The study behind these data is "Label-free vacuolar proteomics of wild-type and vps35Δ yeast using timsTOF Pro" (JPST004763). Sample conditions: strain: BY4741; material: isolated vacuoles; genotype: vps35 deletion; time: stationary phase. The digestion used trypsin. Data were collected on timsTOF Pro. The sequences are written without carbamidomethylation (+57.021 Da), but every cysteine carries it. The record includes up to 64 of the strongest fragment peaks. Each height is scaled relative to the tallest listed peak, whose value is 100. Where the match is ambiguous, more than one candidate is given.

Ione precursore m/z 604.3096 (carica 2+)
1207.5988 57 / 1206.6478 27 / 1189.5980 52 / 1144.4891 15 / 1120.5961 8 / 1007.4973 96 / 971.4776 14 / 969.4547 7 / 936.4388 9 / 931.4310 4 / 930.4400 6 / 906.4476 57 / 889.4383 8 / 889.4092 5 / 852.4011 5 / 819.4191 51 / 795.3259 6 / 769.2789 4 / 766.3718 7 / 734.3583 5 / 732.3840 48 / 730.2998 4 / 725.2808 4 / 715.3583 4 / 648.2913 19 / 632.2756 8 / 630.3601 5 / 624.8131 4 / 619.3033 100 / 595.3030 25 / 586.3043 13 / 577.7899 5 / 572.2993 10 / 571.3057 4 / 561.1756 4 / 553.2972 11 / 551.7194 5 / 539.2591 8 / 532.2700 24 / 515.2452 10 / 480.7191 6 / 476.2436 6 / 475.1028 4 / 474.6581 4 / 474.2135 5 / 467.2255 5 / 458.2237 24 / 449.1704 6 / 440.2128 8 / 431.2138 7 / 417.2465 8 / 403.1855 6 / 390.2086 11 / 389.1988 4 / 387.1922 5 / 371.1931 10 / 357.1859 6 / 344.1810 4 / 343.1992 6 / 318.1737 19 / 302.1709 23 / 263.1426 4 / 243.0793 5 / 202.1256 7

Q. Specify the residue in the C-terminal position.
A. It is lysine (K).

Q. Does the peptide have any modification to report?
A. No modifications to list.

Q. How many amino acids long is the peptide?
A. Residues: 12.

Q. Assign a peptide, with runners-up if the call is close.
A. SITSSLSDVNGK, very high

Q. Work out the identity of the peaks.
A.
b3+ 302.1709
y3+ 318.1737
b4-H2O+ 371.1931
b4+ 389.1988
y4+ 417.2465
b5-H2O+ 458.2237
b5+ 476.2436
y5-NH3+ 515.2452
y5+ 532.2700
b6-H2O+ 571.3057
precursor-H2O++ 595.3030
y6+ 619.3033
y7-NH3+ 715.3583
y7+ 732.3840
y8+ 819.4191
y9-NH3+ 889.4383
y9+ 906.4476
y10+ 1007.4973
y11+ 1120.5961

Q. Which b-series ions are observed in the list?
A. b3, b4 and b5.

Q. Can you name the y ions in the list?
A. y3, y4, y5, y6, y7, y8, y9, y10 and y11.

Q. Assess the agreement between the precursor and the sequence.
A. Compared with the calculated m/z (604.3119), the error amounts to -3.8 ppm.

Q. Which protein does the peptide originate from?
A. Nucleoporin NUP145 (NUP145, P49687), residues 247 to 258.